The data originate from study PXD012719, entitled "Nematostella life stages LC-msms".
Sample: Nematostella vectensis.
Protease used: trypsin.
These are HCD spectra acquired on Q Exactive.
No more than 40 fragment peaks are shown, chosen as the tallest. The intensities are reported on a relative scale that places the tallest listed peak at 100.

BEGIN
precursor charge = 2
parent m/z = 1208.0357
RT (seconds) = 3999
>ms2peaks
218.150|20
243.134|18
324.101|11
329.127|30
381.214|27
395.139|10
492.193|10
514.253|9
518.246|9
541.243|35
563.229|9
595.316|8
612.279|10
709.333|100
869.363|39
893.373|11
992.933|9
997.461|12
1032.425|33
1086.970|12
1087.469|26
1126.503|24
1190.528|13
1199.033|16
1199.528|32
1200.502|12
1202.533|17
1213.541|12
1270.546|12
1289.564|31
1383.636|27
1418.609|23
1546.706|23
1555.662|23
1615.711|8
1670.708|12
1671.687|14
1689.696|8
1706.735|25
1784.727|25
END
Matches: {"LESTTVNDHESGIYC(cam)PAC(cam)YAK": "high"}
Elemental formula: C102H155N27O37S2; Theoretical neutral mass: 2414.0519 Da; Protein's organism: Nematostella vectensis; Observed mass: 2414.057 Da; Residues whose order the peaks leave open: L1-E2, S3-T4, T5-V6, A20-K21
Assigned peaks: 218.150 y2 | 243.134 b2 | 324.101 internal YC(cam) | 329.127 internal C(cam)PA | 381.214 y3 | 395.139 internal AC(cam)Y | 492.193 internal YC(cam)PA | 514.253 b5-H2O | 541.243 y4 | 563.229 internal PAC(cam)YA | 612.279 y5 | 709.333 y6 | 869.363 y7 | 992.933 y17++ | 997.461 b9 | 1032.425 y8 | 1086.970 y19++ | 1087.469 y19++ 13C | 1126.503 b10 | 1199.033 precursor-H2O++ | 1199.528 precursor-NH3++ | 1202.533 y10 | 1213.541 b11 | 1270.546 b12 | 1289.564 y11 | 1383.636 b13 | 1418.609 y12 | 1546.706 b14 | 1555.662 y13 | 1670.708 y14 | 1689.696 b15-NH3 | 1706.735 b15 | 1784.727 y15